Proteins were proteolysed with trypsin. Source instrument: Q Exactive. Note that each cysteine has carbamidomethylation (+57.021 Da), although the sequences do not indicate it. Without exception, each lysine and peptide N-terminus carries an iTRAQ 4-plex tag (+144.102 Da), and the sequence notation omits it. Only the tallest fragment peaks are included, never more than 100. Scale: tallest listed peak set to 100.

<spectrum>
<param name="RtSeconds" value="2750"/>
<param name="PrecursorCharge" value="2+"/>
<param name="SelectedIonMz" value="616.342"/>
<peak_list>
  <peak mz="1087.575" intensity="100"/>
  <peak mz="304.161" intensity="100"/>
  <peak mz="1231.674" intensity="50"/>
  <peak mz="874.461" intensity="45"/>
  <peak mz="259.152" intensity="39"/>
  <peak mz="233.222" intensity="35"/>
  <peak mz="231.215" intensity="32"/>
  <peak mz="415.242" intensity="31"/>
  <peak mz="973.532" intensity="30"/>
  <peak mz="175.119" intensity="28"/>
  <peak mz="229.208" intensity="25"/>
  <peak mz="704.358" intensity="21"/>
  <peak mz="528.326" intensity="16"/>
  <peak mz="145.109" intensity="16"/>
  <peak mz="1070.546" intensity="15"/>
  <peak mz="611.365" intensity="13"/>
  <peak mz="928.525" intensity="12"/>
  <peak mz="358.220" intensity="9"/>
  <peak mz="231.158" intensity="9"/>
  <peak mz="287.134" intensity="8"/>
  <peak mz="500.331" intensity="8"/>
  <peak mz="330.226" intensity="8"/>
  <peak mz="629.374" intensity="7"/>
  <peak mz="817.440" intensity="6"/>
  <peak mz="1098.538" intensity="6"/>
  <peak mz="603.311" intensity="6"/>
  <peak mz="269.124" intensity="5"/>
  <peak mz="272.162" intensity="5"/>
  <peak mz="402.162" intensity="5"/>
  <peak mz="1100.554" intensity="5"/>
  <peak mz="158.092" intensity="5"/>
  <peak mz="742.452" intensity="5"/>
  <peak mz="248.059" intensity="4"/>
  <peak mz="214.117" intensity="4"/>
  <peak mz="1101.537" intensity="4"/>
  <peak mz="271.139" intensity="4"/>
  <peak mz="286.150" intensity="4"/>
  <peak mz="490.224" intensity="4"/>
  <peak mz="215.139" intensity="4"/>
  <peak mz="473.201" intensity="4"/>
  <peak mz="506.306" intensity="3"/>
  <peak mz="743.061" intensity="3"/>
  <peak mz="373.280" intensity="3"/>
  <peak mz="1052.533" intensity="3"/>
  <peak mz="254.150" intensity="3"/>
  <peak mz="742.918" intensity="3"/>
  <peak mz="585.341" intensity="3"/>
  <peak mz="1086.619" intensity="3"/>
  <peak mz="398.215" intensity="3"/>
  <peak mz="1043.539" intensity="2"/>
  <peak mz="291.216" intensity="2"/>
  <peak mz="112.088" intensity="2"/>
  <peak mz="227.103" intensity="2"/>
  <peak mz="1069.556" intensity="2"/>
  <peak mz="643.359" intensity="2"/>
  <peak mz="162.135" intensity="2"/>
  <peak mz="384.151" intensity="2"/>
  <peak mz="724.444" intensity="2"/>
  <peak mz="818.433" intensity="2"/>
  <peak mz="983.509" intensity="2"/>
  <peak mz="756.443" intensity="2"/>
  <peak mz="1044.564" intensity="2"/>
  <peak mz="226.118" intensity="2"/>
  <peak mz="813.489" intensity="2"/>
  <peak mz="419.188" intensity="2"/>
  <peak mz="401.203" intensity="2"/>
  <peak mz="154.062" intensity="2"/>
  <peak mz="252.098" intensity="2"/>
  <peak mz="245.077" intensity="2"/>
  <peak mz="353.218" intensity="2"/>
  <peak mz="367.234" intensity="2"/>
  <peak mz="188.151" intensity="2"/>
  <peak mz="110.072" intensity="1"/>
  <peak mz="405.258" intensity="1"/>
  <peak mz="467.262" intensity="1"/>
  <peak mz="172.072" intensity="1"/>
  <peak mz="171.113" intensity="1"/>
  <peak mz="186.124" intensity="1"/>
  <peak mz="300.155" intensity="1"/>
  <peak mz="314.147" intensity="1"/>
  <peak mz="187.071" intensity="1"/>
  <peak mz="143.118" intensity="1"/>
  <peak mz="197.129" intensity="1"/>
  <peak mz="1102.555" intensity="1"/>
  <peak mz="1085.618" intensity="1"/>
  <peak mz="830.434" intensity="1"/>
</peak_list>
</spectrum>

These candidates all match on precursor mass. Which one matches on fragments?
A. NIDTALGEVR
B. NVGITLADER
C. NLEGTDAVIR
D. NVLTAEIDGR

Candidate B. A count of matched b and y ions gives 3 for A, 17 for B, 3 for C and 5 for D.

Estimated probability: 0.99
Peak assignments: y_2 = 304.161; precursor = 1231.674; y_8 = 874.461; b_1 = 259.152; b_3 = 415.242; y_9 = 973.532; y_1 = 175.119; y_6 = 704.358; b_4 = 528.326; whole tag = 145.109; b_5-18 = 611.365; b_8 = 928.525; b_2 = 358.220; a_1 = 231.158; y_2-17 = 287.134; a_4 = 500.331; a_2 = 330.226; b_5 = 629.374; y_7 = 817.440; y_5 = 603.311; int GIT = 272.162; y_3-17 = 402.162; y_1-17 = 158.092; b_6 = 742.452; y_2-18 = 286.150; y_4 = 490.224; int IT = 215.139; y_4-17 = 473.201; int GIT-18 = 254.150; b_3-17 = 398.215; imm R-17 = 112.088; b_6-18 = 724.444; b_7 = 813.489; y_3 = 419.188; int TLAD = 401.203; int DE = 245.077; int GI = 171.113; int LAD = 300.155; int AD = 187.071; int GI-28 = 143.118; int IT-18 = 197.129